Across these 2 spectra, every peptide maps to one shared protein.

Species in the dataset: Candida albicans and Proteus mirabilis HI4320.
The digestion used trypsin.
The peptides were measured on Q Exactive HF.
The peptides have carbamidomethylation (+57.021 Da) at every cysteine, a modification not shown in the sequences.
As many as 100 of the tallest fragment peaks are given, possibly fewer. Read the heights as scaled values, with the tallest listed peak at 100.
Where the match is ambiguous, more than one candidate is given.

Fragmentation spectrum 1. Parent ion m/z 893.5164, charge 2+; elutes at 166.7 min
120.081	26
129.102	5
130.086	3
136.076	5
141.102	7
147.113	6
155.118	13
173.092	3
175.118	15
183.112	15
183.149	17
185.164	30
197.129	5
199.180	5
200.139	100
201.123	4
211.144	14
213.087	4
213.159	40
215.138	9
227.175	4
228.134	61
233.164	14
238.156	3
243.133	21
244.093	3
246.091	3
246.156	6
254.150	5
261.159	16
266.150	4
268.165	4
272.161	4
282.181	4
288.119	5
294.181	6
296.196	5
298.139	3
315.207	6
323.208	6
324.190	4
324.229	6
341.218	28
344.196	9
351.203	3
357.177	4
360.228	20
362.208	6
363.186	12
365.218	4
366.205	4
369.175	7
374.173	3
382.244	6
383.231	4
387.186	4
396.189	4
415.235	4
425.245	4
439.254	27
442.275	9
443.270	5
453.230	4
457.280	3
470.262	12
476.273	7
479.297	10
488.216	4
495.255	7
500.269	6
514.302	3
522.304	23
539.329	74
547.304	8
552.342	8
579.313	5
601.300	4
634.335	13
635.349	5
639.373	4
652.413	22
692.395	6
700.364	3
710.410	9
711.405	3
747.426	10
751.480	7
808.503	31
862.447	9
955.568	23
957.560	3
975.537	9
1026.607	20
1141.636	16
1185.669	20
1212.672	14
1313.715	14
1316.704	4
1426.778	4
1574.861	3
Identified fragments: 175.118 y1 +R; 246.156 y2 +A; 442.275 y4 +PV; 539.329 y5 +P; 652.413 y6 +L; 751.480 y7 +V; 808.503 y8 +G; 955.568 y9 +F; 1026.607 y10 +A; 1141.636 y11 +D; 1212.672 y12 +A; 1313.715 y13 +T; 213.159 b2 +VI; 360.228 b3 +F; 425.245 y4-NH3; 522.304 y5-NH3; 185.164 a2; 268.165 PVA internal; 288.119 TAD internal; 294.181 PPV internal; 344.196 FLT-H2O internal; 362.208 FLT internal; 365.218 PPVA internal; 120.081 F immonium
Ranking:
- VIFLTADAFGVLPPVAR (99%)
Another precursor seems to contribute: NILEMPIIDLSAISEK, 2+, precursor 893.48. Ions: 147.113 y1; 228.134 b2; 341.218 b3; 363.186 y3; 470.262 b4; 476.273 y4; 547.304 y5; 601.300 b5; 634.335 y6; 747.426 y7; 862.447 y8; 975.537 y9; 1185.669 y11; 1316.704 y12

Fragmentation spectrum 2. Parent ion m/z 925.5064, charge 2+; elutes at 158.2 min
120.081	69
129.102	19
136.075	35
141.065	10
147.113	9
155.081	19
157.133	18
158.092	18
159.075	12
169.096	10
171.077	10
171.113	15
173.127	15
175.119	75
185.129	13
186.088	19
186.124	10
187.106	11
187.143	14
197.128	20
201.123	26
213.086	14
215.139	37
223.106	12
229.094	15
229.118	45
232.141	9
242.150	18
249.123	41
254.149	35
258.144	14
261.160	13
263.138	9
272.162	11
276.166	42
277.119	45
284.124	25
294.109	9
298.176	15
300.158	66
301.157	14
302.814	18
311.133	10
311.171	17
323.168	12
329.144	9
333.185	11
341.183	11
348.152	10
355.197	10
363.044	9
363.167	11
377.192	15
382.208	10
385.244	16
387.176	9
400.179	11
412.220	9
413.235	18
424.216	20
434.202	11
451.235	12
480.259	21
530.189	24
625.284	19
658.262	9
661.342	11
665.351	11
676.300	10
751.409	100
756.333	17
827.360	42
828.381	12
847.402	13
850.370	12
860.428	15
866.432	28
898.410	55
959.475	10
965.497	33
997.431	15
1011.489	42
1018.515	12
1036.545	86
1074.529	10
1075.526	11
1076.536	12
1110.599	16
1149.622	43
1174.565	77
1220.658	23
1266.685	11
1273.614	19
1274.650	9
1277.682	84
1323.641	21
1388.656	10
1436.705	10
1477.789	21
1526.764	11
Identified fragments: 175.119 y1 +R; 232.141 y2 +G; 333.185 y3 +T; 480.259 y4 +F; 751.409 y7 +TGI; 866.432 y8 +D; 965.497 y9 +V; 1036.545 y10 +A; 1149.622 y11 +I; 1220.658 y12 +A; 1277.682 y13 +G; 1477.789 y15 +SL; 159.075 b2 +GT; 272.162 b3 +L; 158.092 y1-NH3; 1018.515 y10-H2O; 141.065 b2-H2O; 254.149 b3-H2O; 355.197 b4-H2O; 242.150 LGA internal; 258.144 SLG internal; 120.081 F immonium
Ranking:
- GTLTSLGAIAVDTGIFTGR (99%)
Another precursor seems to contribute: FEANNVYLAAMYGETR, 2+, precursor 924.93. Ions: 276.166 y2; 277.119 b2; 348.152 b3; 756.333 y6; 898.410 y8; 1011.489 y9; 1273.614 y11

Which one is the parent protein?
Phosphoenolpyruvate carboxykinase (ATP) (pckA, B4F025, Proteus mirabilis).

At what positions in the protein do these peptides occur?
GTLTSLGAIAVDTGIFTGR (46-64), VIFLTADAFGVLPPVAR (356-372).

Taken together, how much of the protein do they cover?
Coverage by residue: 36 of 539 (7%).